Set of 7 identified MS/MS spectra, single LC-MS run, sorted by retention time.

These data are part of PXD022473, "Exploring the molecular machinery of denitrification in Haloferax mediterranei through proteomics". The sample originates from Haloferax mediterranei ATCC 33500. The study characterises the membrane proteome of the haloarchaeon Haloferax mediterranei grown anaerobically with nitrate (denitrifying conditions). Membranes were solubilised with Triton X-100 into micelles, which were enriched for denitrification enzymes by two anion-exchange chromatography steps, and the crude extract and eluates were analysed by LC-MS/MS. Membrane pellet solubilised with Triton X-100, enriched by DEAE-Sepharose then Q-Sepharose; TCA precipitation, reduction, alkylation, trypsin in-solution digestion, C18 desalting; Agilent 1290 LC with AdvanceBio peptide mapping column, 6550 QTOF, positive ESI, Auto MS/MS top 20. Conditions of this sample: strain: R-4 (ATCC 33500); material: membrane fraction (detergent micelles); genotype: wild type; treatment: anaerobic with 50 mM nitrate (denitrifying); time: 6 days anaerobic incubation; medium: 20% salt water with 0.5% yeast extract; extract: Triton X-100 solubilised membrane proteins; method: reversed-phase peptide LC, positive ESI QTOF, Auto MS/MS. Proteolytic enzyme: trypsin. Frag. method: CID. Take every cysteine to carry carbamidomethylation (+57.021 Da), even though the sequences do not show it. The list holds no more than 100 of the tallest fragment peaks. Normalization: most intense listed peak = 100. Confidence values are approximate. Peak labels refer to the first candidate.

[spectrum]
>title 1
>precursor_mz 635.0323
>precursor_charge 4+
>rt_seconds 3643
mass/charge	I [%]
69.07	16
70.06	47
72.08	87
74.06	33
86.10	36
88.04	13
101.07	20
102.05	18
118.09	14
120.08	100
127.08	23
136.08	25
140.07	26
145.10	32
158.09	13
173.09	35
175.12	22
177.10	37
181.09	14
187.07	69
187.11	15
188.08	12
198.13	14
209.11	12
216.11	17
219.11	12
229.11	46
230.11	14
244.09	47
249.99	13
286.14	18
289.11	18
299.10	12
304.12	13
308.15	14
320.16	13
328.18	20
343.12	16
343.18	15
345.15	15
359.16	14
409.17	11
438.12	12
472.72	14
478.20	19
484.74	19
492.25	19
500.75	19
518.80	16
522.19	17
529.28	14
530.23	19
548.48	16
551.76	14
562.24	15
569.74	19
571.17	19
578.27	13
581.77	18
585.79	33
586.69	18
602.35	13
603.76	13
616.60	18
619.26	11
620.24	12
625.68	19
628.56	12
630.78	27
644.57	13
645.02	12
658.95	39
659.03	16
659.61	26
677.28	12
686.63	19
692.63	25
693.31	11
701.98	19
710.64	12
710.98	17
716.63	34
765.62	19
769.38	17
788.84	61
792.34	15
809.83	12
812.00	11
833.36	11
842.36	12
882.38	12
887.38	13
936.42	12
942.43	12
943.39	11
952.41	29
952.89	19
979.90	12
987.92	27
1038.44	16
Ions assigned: y1 at 175.12; y3^2 at 219.11; y14^2 at 842.36; y16^2 at 952.41; y17^2 at 987.92; y17^3 at 658.95; y18^2 at 1038.44; y18^3 at 692.63; b2 at 187.07; b3 at 244.09; y1-NH3 at 158.09; y14-H2O^2 at 833.36; y16-H2O^2 at 943.39; a1 at 88.04; prec-NH3^4 at 630.78; int(TAG) at 230.11; int(FAT) at 320.16; imm T at 74.06; imm F at 120.08; imm Y at 136.08; b2 isotope at 188.08
Best candidate: DAGFATAGYTDNHFTSGSYHFDR
ID confidence: 0.90

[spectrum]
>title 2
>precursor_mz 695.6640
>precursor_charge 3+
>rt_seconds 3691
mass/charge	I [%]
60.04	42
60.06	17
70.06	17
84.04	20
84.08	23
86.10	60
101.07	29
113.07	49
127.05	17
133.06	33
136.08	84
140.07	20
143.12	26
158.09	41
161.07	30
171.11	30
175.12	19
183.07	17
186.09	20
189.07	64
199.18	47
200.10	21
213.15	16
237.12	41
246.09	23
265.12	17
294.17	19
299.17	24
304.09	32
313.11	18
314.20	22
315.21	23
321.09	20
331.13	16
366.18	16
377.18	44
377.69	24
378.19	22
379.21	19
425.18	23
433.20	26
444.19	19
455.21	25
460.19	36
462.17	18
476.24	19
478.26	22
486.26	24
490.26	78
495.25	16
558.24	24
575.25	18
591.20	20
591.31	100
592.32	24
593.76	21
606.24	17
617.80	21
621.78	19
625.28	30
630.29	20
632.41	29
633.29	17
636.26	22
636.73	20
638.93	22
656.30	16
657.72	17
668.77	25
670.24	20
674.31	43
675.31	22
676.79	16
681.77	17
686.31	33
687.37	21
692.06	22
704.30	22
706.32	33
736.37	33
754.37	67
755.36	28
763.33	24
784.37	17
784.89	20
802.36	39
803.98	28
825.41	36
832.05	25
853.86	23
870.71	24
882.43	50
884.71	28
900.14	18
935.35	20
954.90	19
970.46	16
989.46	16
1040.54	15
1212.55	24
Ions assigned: y1 at 175.12; y3 at 377.18; y4 at 490.26; y5 at 591.31; y6 at 754.37; y6^2 at 377.69; y7 at 825.41; y8 at 882.43; y11 at 1212.55; y13^2 at 706.32; b2 at 189.07; b3 at 246.09; b5 at 462.17; b6 at 575.25; b7 at 674.31; b8 at 802.36; y4-NH3^2 at 237.12; y6-H2O at 736.37; y8-NH3^2 at 433.20; y12-H2O^2 at 633.29; b7-H2O at 656.30; b8-H2O at 784.37; a2 at 161.07; int(VQA) at 299.17; int(MGD) at 304.09; imm Q-NH3 at 84.04; imm L/I at 86.10; imm Q at 101.07; imm Y at 136.08
Best candidate: GMGDTLVQADQSGAYTLSDR
ID confidence: 0.99

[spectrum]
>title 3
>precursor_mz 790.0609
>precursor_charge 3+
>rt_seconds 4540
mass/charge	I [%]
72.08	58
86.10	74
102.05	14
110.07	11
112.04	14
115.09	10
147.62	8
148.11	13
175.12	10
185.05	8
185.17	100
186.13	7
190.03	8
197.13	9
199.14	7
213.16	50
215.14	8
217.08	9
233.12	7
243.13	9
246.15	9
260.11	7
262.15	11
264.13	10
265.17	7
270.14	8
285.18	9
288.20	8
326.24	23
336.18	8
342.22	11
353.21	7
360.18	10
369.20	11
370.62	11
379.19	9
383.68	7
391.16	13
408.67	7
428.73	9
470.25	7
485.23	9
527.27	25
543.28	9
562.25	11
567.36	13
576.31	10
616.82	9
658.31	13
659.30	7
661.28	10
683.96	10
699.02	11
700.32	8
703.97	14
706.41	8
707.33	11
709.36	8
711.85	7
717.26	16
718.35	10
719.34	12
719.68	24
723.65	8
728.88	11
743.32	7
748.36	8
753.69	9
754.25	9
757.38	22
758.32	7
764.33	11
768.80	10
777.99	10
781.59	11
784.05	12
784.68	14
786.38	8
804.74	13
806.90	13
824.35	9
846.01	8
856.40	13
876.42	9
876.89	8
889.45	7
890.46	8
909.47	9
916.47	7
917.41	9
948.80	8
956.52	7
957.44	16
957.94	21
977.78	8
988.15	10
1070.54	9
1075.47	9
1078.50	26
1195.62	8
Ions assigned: y1 at 175.12; y3 at 369.20; y4 at 470.25; y5 at 527.27; y6 at 658.31; y7 at 757.38; y7^2 at 379.19; y8^2 at 428.73; y10 at 1070.54; y13^2 at 718.35; y17^2 at 957.44; y19^2 at 1078.50; y19^3 at 719.34; b2 at 213.16; b3 at 326.24; b12^2 at 707.33; y13-H2O^2 at 709.36; a2 at 185.17; prec-H2O^3 at 784.05; imm V at 72.08; imm L/I at 86.10; imm E at 102.05; imm H at 110.07; y19^3 isotope at 719.68; y17^2 isotope at 957.94
Best candidate: VILEYADEHDIDVVVMGTHGR
ID confidence: 0.99

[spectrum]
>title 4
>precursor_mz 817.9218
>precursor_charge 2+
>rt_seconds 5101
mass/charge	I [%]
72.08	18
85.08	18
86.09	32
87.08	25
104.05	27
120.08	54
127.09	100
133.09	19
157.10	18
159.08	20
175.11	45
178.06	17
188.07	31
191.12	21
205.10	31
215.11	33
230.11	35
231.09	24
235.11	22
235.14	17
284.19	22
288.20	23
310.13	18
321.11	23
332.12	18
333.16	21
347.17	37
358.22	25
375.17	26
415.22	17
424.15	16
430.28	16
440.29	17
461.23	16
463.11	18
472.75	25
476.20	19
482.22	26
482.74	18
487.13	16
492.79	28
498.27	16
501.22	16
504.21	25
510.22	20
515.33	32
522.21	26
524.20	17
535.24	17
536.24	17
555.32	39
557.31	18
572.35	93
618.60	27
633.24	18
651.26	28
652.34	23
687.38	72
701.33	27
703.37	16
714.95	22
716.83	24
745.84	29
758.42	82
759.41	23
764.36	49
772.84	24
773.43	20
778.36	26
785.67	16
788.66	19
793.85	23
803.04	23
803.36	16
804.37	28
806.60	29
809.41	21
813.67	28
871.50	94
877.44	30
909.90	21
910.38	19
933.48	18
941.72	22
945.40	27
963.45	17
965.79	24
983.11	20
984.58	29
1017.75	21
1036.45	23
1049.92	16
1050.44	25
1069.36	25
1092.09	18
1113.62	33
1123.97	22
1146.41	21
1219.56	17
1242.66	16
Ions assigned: y2 at 288.20; y5 at 515.33; y6 at 572.35; y7 at 687.38; y8 at 758.42; y9 at 871.50; y10 at 984.58; y10^2 at 492.79; y11 at 1113.62; y11^2 at 557.31; y12 at 1242.66; y13^2 at 703.37; b3 at 230.11; b5 at 522.21; b6 at 651.26; b7 at 764.36; b8 at 877.44; y6-NH3 at 555.32; b4-H2O at 375.17; b5-H2O at 504.21; b6-H2O at 633.24; prec-NH3^2 at 809.41; int(YEEI) at 535.24; imm L/I at 86.09
Best candidate: GATYEEILADGGGILR
ID confidence: 0.99

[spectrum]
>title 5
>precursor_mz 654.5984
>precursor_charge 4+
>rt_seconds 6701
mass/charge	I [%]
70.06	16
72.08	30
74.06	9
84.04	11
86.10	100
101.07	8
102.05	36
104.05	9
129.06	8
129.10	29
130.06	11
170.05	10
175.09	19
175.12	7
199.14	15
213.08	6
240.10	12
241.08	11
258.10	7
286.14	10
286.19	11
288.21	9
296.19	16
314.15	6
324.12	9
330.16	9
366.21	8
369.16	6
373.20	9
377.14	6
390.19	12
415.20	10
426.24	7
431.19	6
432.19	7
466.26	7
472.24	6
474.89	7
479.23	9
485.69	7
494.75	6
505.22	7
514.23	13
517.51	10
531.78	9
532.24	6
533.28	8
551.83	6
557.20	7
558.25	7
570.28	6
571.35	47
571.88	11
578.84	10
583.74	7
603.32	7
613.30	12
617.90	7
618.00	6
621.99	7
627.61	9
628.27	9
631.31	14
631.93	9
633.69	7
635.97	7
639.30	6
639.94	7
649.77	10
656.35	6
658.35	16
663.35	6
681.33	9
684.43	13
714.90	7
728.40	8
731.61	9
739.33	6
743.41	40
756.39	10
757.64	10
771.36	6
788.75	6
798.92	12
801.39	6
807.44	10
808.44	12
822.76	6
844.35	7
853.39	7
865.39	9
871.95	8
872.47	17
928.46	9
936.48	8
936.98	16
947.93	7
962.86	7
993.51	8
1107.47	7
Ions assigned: y2 at 288.21; y5 at 571.35; y5^2 at 286.19; y11^2 at 658.35; y12^2 at 714.90; y13^2 at 743.41; y14^2 at 807.44; y15^2 at 871.95; y16^2 at 936.48; b4 at 431.19; b5 at 532.24; b6 at 631.31; y14-NH3^2 at 798.92; b5-H2O at 514.23; b6-H2O at 613.30; a2 at 175.09; a6 at 603.32; int(DLDK) at 472.24; imm P at 70.06; imm V at 72.08; imm T at 74.06; imm E-H2O at 84.04; imm L/I at 86.10; imm E at 102.05; imm M at 104.05; y16^2 isotope at 936.98
Best candidate: MADLTVLEEQGLCDLDKLPVSIR
ID confidence: 0.90

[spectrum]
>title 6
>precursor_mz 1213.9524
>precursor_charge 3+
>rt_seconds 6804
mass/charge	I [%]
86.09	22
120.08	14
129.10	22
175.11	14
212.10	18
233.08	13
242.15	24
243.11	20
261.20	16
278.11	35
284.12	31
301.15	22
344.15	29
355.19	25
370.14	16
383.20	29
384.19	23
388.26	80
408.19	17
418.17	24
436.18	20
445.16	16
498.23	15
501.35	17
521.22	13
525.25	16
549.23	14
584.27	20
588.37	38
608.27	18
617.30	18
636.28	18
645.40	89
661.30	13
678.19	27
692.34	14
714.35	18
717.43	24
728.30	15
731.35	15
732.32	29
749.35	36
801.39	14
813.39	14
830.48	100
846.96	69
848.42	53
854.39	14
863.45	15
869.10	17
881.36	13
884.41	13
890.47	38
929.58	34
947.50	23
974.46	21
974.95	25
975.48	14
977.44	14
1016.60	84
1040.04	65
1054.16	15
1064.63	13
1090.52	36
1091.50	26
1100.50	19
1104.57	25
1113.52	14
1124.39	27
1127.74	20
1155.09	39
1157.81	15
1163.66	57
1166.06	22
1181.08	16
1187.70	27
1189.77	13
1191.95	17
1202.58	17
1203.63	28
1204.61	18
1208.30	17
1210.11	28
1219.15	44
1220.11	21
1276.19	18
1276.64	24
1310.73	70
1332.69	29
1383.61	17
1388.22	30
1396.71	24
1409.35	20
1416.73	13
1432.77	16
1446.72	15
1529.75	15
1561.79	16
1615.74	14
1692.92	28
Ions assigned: y4 at 388.26; y5 at 501.35; y6 at 588.37; y7 at 645.40; y9 at 830.48; y11 at 1016.60; y12 at 1163.66; y13 at 1310.73; y17 at 1692.92; y17^2 at 846.96; y18^2 at 890.47; y19^2 at 947.50; y21^2 at 1040.04; y22^2 at 1104.57; y23^2 at 1155.09; y27^2 at 1396.71; b6 at 636.28; b7 at 749.35; b8 at 848.42; b10 at 1090.52; b11 at 1203.63; y24-H2O^2 at 1210.11; b4-H2O at 418.17; b7-H2O at 731.35; b7-NH3 at 732.32; a6 at 608.27; int(NAG) at 243.11; int(PADV) at 383.20
Best candidate: YNSAAELVNQIQTEGQNSPADVFFSVNAGSLGALK
ID confidence: 0.90

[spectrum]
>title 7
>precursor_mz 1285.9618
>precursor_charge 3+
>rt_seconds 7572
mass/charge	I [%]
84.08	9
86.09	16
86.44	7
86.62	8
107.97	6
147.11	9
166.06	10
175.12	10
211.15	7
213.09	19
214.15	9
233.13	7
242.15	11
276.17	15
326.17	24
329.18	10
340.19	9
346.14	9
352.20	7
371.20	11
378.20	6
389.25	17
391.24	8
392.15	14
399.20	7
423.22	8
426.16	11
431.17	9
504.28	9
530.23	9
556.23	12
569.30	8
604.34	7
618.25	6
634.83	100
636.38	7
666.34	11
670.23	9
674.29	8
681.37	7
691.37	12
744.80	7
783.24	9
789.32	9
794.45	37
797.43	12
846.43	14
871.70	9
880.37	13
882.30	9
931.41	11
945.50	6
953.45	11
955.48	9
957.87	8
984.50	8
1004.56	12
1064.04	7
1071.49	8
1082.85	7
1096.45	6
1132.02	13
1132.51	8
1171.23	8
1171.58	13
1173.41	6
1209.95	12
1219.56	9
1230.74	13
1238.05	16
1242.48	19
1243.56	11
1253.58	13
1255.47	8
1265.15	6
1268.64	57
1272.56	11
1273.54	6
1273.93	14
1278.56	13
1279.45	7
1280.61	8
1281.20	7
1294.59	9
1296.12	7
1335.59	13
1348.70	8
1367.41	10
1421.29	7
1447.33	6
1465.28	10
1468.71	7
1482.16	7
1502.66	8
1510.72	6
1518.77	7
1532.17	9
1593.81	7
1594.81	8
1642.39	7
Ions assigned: y1 at 175.12; y2 at 276.17; y3 at 389.25; y4 at 504.28; y7 at 846.43; y8 at 945.50; y10 at 1171.58; y11 at 1268.64; y11^2 at 634.83; y12^2 at 691.37; b6 at 681.37; b7 at 794.45; b9 at 1004.56; b14 at 1593.81; b19^2 at 1132.02; b21^2 at 1238.05; b22^2 at 1294.59; int(PDL) at 326.17; int(ELP) at 340.19; int(DVM) at 346.14; int(FED) at 392.15; int(PDLP) at 423.22; imm L/I at 86.09; b14 isotope at 1594.81
Best candidate: LHSTLELPLEDVMDYFEDDPDLPPEVENVDITR
ID confidence: 0.90